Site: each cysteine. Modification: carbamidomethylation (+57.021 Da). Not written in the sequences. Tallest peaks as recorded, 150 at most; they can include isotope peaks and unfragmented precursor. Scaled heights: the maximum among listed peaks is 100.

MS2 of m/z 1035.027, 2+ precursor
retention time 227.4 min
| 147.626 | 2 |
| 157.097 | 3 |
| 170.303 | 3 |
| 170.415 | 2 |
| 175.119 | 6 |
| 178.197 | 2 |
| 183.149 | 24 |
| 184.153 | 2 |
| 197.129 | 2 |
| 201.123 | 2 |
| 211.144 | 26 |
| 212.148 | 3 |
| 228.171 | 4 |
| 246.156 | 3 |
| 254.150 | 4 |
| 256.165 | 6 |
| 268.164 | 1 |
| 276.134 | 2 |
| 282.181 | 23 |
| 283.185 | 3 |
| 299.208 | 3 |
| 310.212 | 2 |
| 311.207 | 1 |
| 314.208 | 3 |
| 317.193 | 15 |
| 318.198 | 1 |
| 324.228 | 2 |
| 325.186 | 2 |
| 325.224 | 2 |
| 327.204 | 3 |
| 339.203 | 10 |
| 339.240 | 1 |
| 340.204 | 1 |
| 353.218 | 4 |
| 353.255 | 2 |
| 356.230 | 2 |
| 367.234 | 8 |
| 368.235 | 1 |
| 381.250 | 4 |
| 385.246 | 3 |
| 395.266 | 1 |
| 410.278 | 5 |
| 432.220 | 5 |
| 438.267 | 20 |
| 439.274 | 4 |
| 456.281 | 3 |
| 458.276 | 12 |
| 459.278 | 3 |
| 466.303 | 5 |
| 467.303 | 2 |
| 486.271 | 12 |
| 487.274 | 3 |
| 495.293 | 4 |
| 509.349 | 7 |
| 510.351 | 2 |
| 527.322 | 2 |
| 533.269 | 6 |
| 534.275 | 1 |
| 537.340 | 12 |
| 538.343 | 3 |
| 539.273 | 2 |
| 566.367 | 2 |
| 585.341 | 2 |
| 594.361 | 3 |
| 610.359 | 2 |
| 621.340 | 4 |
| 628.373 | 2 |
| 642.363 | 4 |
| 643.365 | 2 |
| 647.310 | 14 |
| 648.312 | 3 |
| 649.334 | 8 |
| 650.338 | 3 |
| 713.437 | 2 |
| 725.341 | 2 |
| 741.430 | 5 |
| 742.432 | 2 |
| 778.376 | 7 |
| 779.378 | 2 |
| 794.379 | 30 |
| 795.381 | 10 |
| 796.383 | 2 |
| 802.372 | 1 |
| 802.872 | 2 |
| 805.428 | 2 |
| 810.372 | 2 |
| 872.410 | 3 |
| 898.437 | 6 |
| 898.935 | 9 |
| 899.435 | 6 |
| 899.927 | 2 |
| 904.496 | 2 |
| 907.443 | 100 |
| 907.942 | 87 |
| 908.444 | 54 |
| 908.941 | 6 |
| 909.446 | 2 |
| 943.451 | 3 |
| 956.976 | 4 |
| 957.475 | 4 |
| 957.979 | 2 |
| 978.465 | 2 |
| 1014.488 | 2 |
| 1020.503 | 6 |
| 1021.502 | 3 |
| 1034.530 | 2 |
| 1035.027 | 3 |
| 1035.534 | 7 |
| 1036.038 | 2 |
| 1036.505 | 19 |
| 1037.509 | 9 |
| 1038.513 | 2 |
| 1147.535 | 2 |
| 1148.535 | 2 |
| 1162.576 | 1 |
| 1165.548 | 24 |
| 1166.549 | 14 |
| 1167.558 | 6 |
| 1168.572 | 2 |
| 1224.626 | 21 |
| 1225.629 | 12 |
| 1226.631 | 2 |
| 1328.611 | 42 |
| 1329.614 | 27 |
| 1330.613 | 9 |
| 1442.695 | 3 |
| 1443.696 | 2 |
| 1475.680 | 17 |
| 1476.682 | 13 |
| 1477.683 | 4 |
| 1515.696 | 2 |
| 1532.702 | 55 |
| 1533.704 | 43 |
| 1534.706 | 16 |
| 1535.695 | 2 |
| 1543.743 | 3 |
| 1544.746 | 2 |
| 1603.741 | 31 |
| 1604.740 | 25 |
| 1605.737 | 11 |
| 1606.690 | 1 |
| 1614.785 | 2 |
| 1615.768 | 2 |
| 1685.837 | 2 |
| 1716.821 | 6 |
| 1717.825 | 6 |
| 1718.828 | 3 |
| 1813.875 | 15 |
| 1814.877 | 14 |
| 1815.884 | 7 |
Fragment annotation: 157.10 is b2 | 175.12 is y1 | 183.15 is internal-PL-CO | 184.15 is internal-PL-CO+i | 197.13 is internal-VP | 211.14 is internal-PL | 212.15 is internal-PL+i | 228.17 is a3 | 246.16 is y2 | 254.15 is internal-GVP | 256.17 is b3 | 276.13 is internal-AGF | 282.18 is internal-PLA | 283.19 is internal-PLA+i | 310.21 is internal-VPL | 317.19 is y3 | 318.20 is y3+i | 325.22 is a4 | 339.20 is internal-PLAG | 340.20 is internal-PLAG+i | 353.22 is b4 | 367.23 is internal-GVPL | 368.24 is internal-GVPL+i | 381.25 is internal-VPLA | 432.22 is y4 | 466.30 is b5 | 467.30 is b5+i | 486.27 is internal-PLAGF | 487.27 is internal-PLAGF+i | 533.27 is y5 | 534.28 is y5+i | 537.34 is b6 | 538.34 is b6+i | 566.37 is a7 | 594.36 is b7 | 647.31 is y6 | 648.31 is y6+i | 649.33 is internal-PLAGFY | 650.34 is internal-PLAGFY+i | 713.44 is a8 | 741.43 is b8 | 742.43 is b8+i | 794.38 is y7 | 795.38 is y7+i | 796.38 is y7+2i | 802.37 is y14^2 | 802.87 is y14^2+i | 898.44 is y16-H2O^2 | 898.94 is y16-NH3^2 | 899.44 is y16-NH3^2+i | 904.50 is b9 | 907.44 is y16^2 | 907.94 is y16^2+i | 908.44 is y16^2+2i | 908.94 is y16^2+3i | 956.98 is y17^2 | 957.48 is y17^2+i | 957.98 is y17^2+2i | 1035.03 is parent^2 | 1035.53 is parent^2+i | 1036.04 is parent^2+2i | 1147.54 is y10-H2O | 1148.54 is y10-H2O+i | 1162.58 is b11 | 1165.55 is y10 | 1166.55 is y10+i | 1167.56 is y10+2i | 1328.61 is y11 | 1329.61 is y11+i | 1330.61 is y11+2i | 1475.68 is y12 | 1476.68 is y12+i | 1477.68 is y12+2i | 1532.70 is y13 | 1533.70 is y13+i | 1534.71 is y13+2i | 1603.74 is y14 | 1604.74 is y14+i | 1605.74 is y14+2i | 1716.82 is y15 | 1717.83 is y15+i | 1718.83 is y15+2i | 1813.88 is y16 | 1814.88 is y16+i | 1815.88 is y16+2i
Sequence: VGVPLAGFYEEIFNTDAAR, high, 99%
PTMs: none | Formula: C95H141N23O29 | Cleavages seen: 16 of 18 | Residues whose order the peaks leave open: V1-G2

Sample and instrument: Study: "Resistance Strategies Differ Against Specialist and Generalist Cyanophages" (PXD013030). Proteolytic enzyme: trypsin. Spectra were recorded on Q Exactive using HCD fragmentation.